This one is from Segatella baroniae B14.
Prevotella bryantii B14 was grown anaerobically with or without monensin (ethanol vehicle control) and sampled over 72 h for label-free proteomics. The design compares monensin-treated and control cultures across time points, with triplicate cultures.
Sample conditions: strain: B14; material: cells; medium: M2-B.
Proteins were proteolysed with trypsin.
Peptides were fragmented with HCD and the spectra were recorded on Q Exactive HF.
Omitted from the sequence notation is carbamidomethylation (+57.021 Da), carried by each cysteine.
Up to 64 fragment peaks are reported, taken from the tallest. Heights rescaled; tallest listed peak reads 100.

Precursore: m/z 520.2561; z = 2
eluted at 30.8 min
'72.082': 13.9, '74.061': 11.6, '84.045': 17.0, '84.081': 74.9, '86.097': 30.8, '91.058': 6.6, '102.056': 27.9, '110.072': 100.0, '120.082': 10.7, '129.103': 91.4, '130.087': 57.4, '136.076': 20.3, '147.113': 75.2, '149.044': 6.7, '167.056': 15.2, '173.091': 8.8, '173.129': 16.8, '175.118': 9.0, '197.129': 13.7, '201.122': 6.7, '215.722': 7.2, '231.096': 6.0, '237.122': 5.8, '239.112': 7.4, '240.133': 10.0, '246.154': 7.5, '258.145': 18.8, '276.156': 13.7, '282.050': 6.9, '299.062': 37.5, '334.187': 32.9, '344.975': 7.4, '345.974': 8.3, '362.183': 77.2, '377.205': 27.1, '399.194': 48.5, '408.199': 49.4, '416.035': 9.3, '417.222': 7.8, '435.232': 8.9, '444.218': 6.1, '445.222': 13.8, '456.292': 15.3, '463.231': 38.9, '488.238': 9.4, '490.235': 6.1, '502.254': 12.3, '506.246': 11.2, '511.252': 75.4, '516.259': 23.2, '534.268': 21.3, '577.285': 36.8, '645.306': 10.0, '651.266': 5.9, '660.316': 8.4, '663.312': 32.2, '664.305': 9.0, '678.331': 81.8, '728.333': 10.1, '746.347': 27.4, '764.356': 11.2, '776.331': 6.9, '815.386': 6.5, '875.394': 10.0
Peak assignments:
147.11 y1
276.16 y2
377.21 y3
506.25 y4
577.29 y5
678.33 y6
815.39 y7
408.20 y7²⁺
362.18 b3
463.23 b4
534.27 b5
663.31 b6
764.36 b7
129.10 y1-H2O
130.09 y1-NH3
258.15 y2-H2O
488.24 y4-H2O
660.32 y6-H2O
399.19 y7-H2O²⁺
445.22 b4-H2O
516.26 b5-H2O
645.31 b6-H2O
746.35 b7-H2O
875.39 b8-H2O
84.05 a1
197.13 a2
334.19 a3
511.25 precursor-H2O²⁺
173.09 int(TA)
231.10 int(ET)
239.11 int(HT)
74.06 immonium T
84.08 immonium K-NH3
86.10 immonium L/I
102.06 immonium E
110.07 immonium H
Sequence: [Gln->pyro-Glu]-QLHTAETEK
ID confidence: secure, 99%
Modified residues: cyclisation to pyroglutamate on the N-terminus | Calculated mass: 1038.4982 Da | Mass error: -0.5 ppm | Explained intensity: 80% | Backbone bonds with an ion: 7 of 8 | Taxon: Segatella baroniae | Observed mass: 1038.498 Da